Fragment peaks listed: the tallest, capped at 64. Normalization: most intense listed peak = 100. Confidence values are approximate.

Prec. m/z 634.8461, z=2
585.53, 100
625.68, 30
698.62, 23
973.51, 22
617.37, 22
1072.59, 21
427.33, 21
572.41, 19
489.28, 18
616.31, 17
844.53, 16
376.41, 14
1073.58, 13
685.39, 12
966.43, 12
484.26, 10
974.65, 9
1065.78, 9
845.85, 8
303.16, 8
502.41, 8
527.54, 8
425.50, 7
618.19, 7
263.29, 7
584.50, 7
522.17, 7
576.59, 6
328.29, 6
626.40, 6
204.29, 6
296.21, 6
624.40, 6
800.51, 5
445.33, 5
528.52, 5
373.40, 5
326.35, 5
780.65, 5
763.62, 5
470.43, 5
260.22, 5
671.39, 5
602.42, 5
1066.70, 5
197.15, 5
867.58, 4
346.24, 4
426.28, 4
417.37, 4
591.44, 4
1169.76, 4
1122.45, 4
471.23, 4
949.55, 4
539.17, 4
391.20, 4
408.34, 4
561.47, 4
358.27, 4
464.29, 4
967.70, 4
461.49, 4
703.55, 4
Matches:
  VPVENQLGEVGK - 0.99
Chemical formula: C55H93N15O19; Calculated monoisotopic mass: 1267.6772 Da; Precursor error: +0.3 ppm; Matched intensity: 49%; Bonds covered: 9 of 11; Measured neutral mass: 1267.678 Da; Residues the ladder does not order: G8-E9, G11-K12
Fragment matches:
204.29,y2
303.16,y3
489.28,y5
602.42,y6
844.53,y8
973.51,y9
1072.59,y10
1169.76,y11
585.53,y11 2+
197.15,b2
296.21,b3
539.17,b5
966.43,b9
1065.78,b10
584.50,y6-H2O
522.17,b5-NH3
949.55,b9-NH3
625.68,p-H2O 2+
974.65,y9 M+1
1066.70,b10 M+1
1073.58,y10 M+1

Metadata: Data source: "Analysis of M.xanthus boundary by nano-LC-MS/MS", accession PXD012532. This one is from Myxococcus xanthus DK 1622. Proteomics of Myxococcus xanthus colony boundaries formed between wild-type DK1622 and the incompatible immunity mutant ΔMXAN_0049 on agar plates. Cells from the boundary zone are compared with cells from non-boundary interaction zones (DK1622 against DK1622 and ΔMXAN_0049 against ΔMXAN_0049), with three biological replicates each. Sample details: strain: DK1622; material: colony cells from interaction zone; medium: CTT agar (1.5%); pairing: wild type with wild type (non-boundary); genotype: wild type. Digestion of the proteins employed trypsin. MS instrument: LTQ Orbitrap Velos | fragmentation: CID. Fragment tolerance: 0.5 m/z.